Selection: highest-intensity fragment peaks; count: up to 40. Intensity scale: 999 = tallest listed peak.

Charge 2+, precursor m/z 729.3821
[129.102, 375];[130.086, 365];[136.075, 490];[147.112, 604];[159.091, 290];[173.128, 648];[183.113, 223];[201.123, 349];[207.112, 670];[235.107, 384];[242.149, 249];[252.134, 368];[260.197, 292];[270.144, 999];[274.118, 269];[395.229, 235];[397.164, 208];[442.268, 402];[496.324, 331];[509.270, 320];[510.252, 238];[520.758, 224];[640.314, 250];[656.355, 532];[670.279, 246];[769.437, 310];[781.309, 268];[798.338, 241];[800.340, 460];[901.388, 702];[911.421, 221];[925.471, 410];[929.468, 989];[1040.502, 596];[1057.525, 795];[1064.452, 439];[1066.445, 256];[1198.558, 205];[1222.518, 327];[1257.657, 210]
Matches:
1. LSSIQC[Carbamidomethyl]IC[Carbamidomethyl]HVIK, probability 0.99
Modifications: carbamidomethylation on C6 and carbamidomethylation on C8; Molecular formula: C62H108N18O18S2; Theoretical neutral mass: 1456.7530 Da; Explained intensity: 53%; Bond coverage: 8 of 11; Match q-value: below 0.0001; Source protein: Endoplasmic reticulum transmembrane helix translocase (ATP13A1, Q9HD20); Position in protein: 964-975; Protein's organism: Homo sapiens; Observed mass: 1456.750 Da; Order not fixed by the main ion series: L1-S2, S3-I4, H9-V10
Annotated peaks: 129.102 y1-18 | 130.086 y1-17 | 147.112 y1 | 173.128 a2 | 183.113 b2-18 | 201.123 b2 | 242.149 int. IQ | 260.197 y2 | 270.144 b3-18 | 397.164 int. C[Carbamidomethyl]HV | 496.324 y4 | 510.252 int. IC[Carbamidomethyl]HV | 520.758 y8-17^2 | 656.355 y5 | 769.437 y6 | 929.468 y7 | 1040.502 y8-17 | 1057.525 y8 | 1198.558 b10
Another precursor seems to contribute: FSGTYTC[Carbamidomethyl]MNTFK, 2+, precursor 728.81. Ions: 235.107 b2 | 395.229 y3 | 509.270 y4 | 640.314 y5 | 800.340 y6 | 901.388 y7 | 1064.452 y8 | 1222.518 y10

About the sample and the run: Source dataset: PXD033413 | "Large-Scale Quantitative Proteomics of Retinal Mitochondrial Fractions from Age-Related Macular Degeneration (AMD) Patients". Organism of origin: Homo sapiens. Sample details: material: retinal pigment epithelium, organelle-enriched fraction; clinical group: no AMD (Minnesota Grading System stage 1). Proteolytic enzyme: trypsin. MS instrument: Orbitrap Fusion Lumos.